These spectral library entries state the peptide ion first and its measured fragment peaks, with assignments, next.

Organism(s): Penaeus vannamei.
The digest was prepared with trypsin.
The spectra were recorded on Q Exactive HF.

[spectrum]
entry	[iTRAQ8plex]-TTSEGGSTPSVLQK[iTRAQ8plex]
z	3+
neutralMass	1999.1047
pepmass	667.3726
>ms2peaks
1. 101.0714; 0.09 "imm(Q)"
2. 110.0717; 0.11
3. 136.0757; 0.08
4. 139.0866; 0.13
5. 141.0933; 0.31
6. 143.1010; 0.11
7. 145.0993; 0.18
8. 147.1099; 0.31
9. 149.1166; 0.10
10. 157.0970; 0.19 "int. PS-CO"
11. 159.1032; 0.12
12. 163.1109; 0.12
13. 167.0816; 0.31 "int. PS-H2O"
14. 171.0764; 0.13
15. 175.1191; 0.12
16. 185.0922; 0.26 "int. PS"
17. 201.1823; 0.37
18. 203.1216; 0.09
19. 203.1838; 0.41
20. 205.1905; 0.13
21. 219.1928; 0.36
22. 221.1942; 0.47
23. 223.2009; 0.16
24. 266.1497; 0.23 "int. PSV-H2O"
25. 281.1836; 0.12
26. 284.1604; 0.23 "int. PSV"
27. 305.2078; 0.31
28. 323.2185; 0.09
29. 342.1570; 0.09
30. 388.2411; 0.10
31. 406.2549; 0.18 "b_1"
32. 451.3129; 1.00 "y_1"
33. 453.7240; 0.08
34. 482.3085; 0.18
35. 488.3079; 0.31 "y_6++"
36. 495.2405; 0.09
37. 504.2474; 0.18
38. 507.3036; 0.14 "b_2"
39. 544.2701; 0.08
40. 561.3619; 0.17 "y_2-H2O"
41. 562.3459; 0.47 "y_2-NH3"
42. 578.2800; 0.12
43. 579.3715; 0.51 "y_2"
44. 587.2841; 0.09
45. 594.3339; 0.11 "b_3"
46. 620.3369; 0.07
47. 692.4555; 0.60 "y_3"
48. 723.3780; 0.23 "b_4"
49. 735.3587; 0.08
50. 780.4022; 0.12 "b_5"
51. 791.5261; 0.11 "y_4"
52. 837.4200; 0.37 "b_6"
53. 848.4456; 0.09
54. 851.4235; 0.10
55. 878.5643; 0.10 "y_5"
56. 906.4426; 0.28 "b_7-H2O"
57. 924.4521; 0.24 "b_7"
58. 975.6102; 0.30 "y_6"
59. 981.4818; 0.10
60. 997.5068; 0.09 "a_8"
61. 1007.4890; 0.27 "b_8-H2O"
62. 1025.4983; 0.36 "b_8"
63. 1028.5409; 0.14
64. 1191.5770; 0.14 "b_10-H2O"
Conf.: confident

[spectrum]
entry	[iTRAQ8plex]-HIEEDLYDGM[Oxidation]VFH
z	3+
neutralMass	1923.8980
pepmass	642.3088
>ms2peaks
1. 102.0552; 0.15 "imm(E)"
2. 110.0713; 1.00 "imm(H)"
3. 133.0427; 0.15
4. 133.0900; 0.09
5. 136.0756; 0.30 "imm(Y)"
6. 141.0926; 0.11
7. 145.0997; 0.12
8. 147.1095; 0.12
9. 156.0764; 0.57 "y_1"
10. 160.0874; 0.10
11. 175.1189; 0.25
12. 201.1234; 0.09
13. 201.1823; 0.11
14. 203.1832; 0.10
15. 217.1336; 0.08
16. 219.1907; 0.12
17. 219.2352; 0.09
18. 221.1935; 0.10
19. 221.6378; 0.28 "b_1++"
20. 229.1183; 0.12
21. 250.1499; 0.17
22. 253.0781; 0.10
23. 278.1782; 0.10 "b_2++"
24. 292.6737; 0.14
25. 301.1855; 0.09
26. 303.1441; 0.22 "y_2"
27. 305.2065; 0.16
28. 327.1830; 0.10
29. 342.6999; 0.19 "b_3++"
30. 358.6915; 0.17
31. 372.6872; 0.21
32. 376.2437; 0.31
33. 414.2738; 0.12 "a_1"
34. 442.2684; 0.54 "b_1"
35. 447.2803; 0.39
36. 451.3130; 0.19
37. 456.7447; 0.24
38. 464.7355; 0.55 "b_5++"
39. 495.7203; 0.13
40. 496.2216; 0.13
41. 521.2813; 0.10 "b_6++"
42. 524.2321; 0.23
43. 539.3030; 0.14
44. 556.3464; 0.11
45. 559.7505; 0.19
46. 560.2520; 0.19
47. 584.3407; 0.16
48. 588.2617; 0.71
49. 588.7625; 0.79
50. 611.3372; 0.08
51. 647.7955; 0.17
52. 648.2996; 0.29
53. 661.7996; 0.14
54. 662.2950; 0.23
55. 667.3633; 0.35
56. 668.3661; 0.37
57. 712.3331; 0.08
58. 750.4001; 0.35
59. 814.3956; 0.13
60. 815.4202; 0.14
61. 849.4659; 0.21
62. 912.4923; 0.13
63. 928.4653; 0.15 "b_5"
64. 948.5417; 0.10
Conf.: confident

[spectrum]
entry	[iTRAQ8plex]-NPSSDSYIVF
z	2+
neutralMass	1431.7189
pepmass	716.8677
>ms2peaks
1. 101.0711; 0.07
2. 102.0553; 0.10
3. 104.0530; 0.10
4. 110.0714; 0.26
5. 130.0648; 0.13
6. 136.0756; 1.00 "imm(Y)"
7. 139.0866; 0.09
8. 141.0928; 0.14
9. 143.1005; 0.10
10. 143.1096; 0.08
11. 145.0991; 0.24
12. 147.1096; 0.12
13. 149.1160; 0.08
14. 157.0970; 0.09
15. 158.0807; 0.09
16. 159.0914; 0.21
17. 160.0866; 0.08
18. 163.0976; 0.15
19. 163.1110; 0.14
20. 166.0861; 0.19 "y_1"
21. 175.1193; 0.16
22. 183.1492; 0.10
23. 185.1641; 0.10
24. 189.0892; 0.06
25. 201.1823; 0.35
26. 203.1841; 0.14
27. 205.1906; 0.09
28. 211.1436; 0.09
29. 219.1927; 0.37
30. 221.1937; 0.14
31. 223.2000; 0.11
32. 253.0779; 0.17
33. 265.1541; 0.24 "y_2"
34. 305.2078; 0.25
35. 323.2172; 0.12
36. 377.1479; 0.07
37. 404.2750; 0.08
38. 418.2943; 0.23
39. 419.2519; 0.69 "b_1"
40. 420.2466; 0.10
41. 434.2514; 0.06
42. 437.7124; 0.11
43. 446.7180; 0.10
44. 451.3147; 0.47
45. 456.1717; 0.08
46. 552.3637; 0.12
47. 562.3453; 0.07
48. 597.3155; 0.12
49. 603.3417; 0.09 "b_3"
50. 604.3644; 0.09
51. 710.4025; 0.19
52. 805.3955; 0.16 "b_5"
53. 809.4694; 0.18
54. 874.4174; 0.34 "b_6-H2O"
55. 875.5859; 0.07
56. 892.4266; 0.33 "b_6"
57. 922.5638; 0.09
58. 945.4767; 0.15
59. 1016.6258; 0.07
60. 1027.4990; 0.14 "a_7"
61. 1037.4785; 0.21 "b_7-H2O"
62. 1044.5464; 0.06
63. 1055.4918; 0.45 "b_7"
64. 1168.5813; 0.11 "b_8"
Conf.: confident

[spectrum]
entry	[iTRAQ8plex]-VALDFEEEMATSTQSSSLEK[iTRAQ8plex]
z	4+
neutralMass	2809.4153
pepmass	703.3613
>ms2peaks
1. 101.0715; 0.11 "imm(Q)"
2. 102.0554; 0.53 "imm(E)"
3. 104.0533; 0.37 "imm(M)"
4. 143.1012; 0.13
5. 143.1104; 0.07
6. 145.0991; 0.22
7. 145.1101; 0.06
8. 163.1114; 0.06
9. 171.0766; 0.12 "int. TS-H2O"
10. 173.0932; 0.09 "int. AT"
11. 173.1286; 0.16 "int. SL-CO"
12. 189.0869; 0.08 "int. TS"
13. 201.1242; 0.08 "int. SL"
14. 201.1823; 0.33
15. 203.0848; 0.05 "int. MA"
16. 212.1030; 0.07 "int. TQ-H2O"
17. 216.0990; 0.06 "int. QS"
18. 219.0756; 0.06
19. 219.1929; 0.47
20. 229.1184; 0.06 "int. LD"
21. 230.1140; 0.16 "int. TQ"
22. 235.1079; 0.09 "int. DF-CO"
23. 241.0819; 0.24 "int. EE-H2O"
24. 259.0924; 0.44 "int. EE"
25. 263.1033; 0.08 "int. DF"
26. 277.1190; 0.15 "int. FE"
27. 286.1221; 0.06
28. 299.1340; 0.09 "int. STQ-H2O"
29. 300.1554; 0.09 "int. ALD"
30. 305.2096; 0.18 "cleaved tag"
31. 317.1465; 0.08 "int. STQ"
32. 344.1650; 0.10
33. 352.2183; 0.07
34. 370.1246; 0.07
35. 376.2843; 0.06 "a_1"
36. 392.1463; 0.06 "int. DFE"
37. 404.2792; 0.81 "b_1"
38. 406.1630; 0.06 "int. FEE"
39. 415.1651; 0.06
40. 425.7515; 0.07
41. 450.3150; 0.06
42. 451.3163; 0.98 "y_1"
43. 475.3167; 0.55 "b_2"
44. 490.2747; 0.12
45. 554.7939; 0.13
46. 562.3513; 0.22 "y_2-H2O"
47. 579.3569; 0.06
48. 580.3600; 1.00 "y_2"
49. 588.4009; 0.41 "b_3"
50. 619.3199; 0.10
51. 693.4439; 0.30 "y_3"
52. 780.4758; 0.36 "y_4"
53. 822.5039; 0.06 "a_5"
54. 850.4964; 0.48 "b_5"
55. 867.5099; 0.27 "y_5"
56. 918.5226; 0.05
57. 936.5270; 0.05 "y_6-H2O"
58. 954.5408; 0.31 "y_6"
59. 979.5405; 0.54 "b_6"
60. 1082.6093; 0.07
61. 1108.5824; 0.35 "b_7"
62. 1183.6504; 0.05 "y_8"
63. 1237.6252; 0.51 "b_8"
64. 1368.6729; 0.09 "b_9"
Conf.: confident

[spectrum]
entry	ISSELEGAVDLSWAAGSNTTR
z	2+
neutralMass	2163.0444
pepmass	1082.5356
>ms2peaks
1. 110.0715; 0.32
2. 136.0757; 0.44
3. 139.0870; 0.15
4. 141.0932; 0.26
5. 143.0987; 0.13
6. 145.0993; 0.21
7. 147.1095; 0.27
8. 149.1165; 0.14
9. 157.0968; 0.14
10. 159.0912; 0.19 "imm(W)"
11. 175.1190; 0.66 "y_1"
12. 183.1120; 0.14 "b_2-H2O"
13. 197.1285; 0.17
14. 199.0712; 0.13 "int. SE-H2O"
15. 201.1236; 0.31 "b_2"
16. 201.1819; 0.29
17. 203.1833; 0.39
18. 205.1903; 0.19
19. 215.1391; 0.16 "int. EL-CO"
20. 217.0815; 0.38 "int. SE"
21. 219.1930; 0.24
22. 221.1942; 0.35
23. 223.2003; 0.16
24. 243.1337; 0.47 "int. EL"
25. 253.0784; 0.28
26. 270.1441; 0.26 "b_3-H2O"
27. 276.1655; 0.13 "y_2"
28. 286.1036; 0.35 "int. SSE-H2O"
29. 300.1541; 0.13 "int. LEG"
30. 304.1134; 0.47 "int. SSE"
31. 305.2083; 0.21
32. 312.1538; 0.21 "int. SEL-H2O"
33. 323.2166; 0.20
34. 330.1652; 0.32 "int. SEL"
35. 371.1910; 0.23 "int. LEGA"
36. 372.1768; 0.13 "int. ELE"
37. 377.2144; 0.13 "y_3"
38. 381.1755; 0.16
39. 389.2049; 0.19 "a_4"
40. 399.1856; 0.42 "b_4-H2O"
41. 417.1980; 0.72 "b_4"
42. 451.3132; 0.52
43. 491.2574; 0.16 "y_4"
44. 502.2920; 0.13
45. 528.2283; 0.20
46. 546.2416; 0.25
47. 578.2847; 0.15 "y_5"
48. 581.2682; 0.19
49. 635.3096; 0.75 "y_6"
50. 638.2720; 0.14
51. 656.2877; 0.20
52. 674.2975; 0.22
53. 706.3483; 0.71 "y_7"
54. 757.4634; 0.15
55. 777.3842; 0.74 "y_8"
56. 963.4642; 0.62 "y_9"
57. 1050.4982; 0.93 "y_10"
58. 1163.5815; 0.81 "y_11"
59. 1278.6104; 1.00 "y_12"
60. 1377.6781; 0.67 "y_13"
61. 1448.7191; 0.20 "y_14"
62. 1449.7015; 0.17
63. 1505.7352; 0.72 "y_15"
64. 1634.7776; 0.34 "y_16"
Conf.: confident